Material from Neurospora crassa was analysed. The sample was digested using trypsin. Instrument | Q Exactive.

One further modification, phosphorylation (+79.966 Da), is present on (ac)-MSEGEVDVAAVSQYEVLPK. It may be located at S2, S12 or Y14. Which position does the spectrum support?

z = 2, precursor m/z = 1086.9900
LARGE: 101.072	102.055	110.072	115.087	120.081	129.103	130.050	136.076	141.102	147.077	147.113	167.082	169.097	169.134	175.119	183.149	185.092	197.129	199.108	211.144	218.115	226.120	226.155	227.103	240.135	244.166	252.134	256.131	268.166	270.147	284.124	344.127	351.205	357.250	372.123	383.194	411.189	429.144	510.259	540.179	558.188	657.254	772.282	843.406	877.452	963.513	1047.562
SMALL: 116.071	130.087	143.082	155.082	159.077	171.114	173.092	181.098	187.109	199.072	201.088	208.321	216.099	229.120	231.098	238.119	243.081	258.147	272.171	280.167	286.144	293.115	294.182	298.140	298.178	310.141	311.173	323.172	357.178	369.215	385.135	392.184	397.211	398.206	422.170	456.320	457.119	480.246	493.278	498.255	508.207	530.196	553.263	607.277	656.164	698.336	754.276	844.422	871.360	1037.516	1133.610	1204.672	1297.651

Modified at S2: (ac)-MS(ph)EGEVDVAAVSQYEVLPK. Evidence: y8 at 963.513, y10 at 1133.610 and y11 at 1204.672. Fits S2. Does not fit S12. Modification at S2 explains y8 at 963.513, y10 at 1133.610 and y11 at 1204.672; modification at Y14 does not.

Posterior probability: 0.99
Annotation: imm Q 101.07 | imm E 102.06 | y1-H2O 129.10 | y1-NH3 130.09 | imm Y 136.08 | y1 147.11 | y2-H2O 226.16 | internal AVS-H2O 240.14 | b2-H3PO4 243.08 | y2 244.17 | internal AVS 258.15 | internal DVAA 357.18 | y3 357.25 | b3-H3PO4 372.12 | internal YEV 392.18 | b4-H3PO4 429.14 | y4 456.32 | internal SQYE 508.21 | b5-H3PO4 558.19 | b5 656.16 | b6-H3PO4 657.25 | b7-H3PO4 772.28 | b8-H3PO4 871.36 | y8 963.51 | y10 1133.61 | y11 1204.67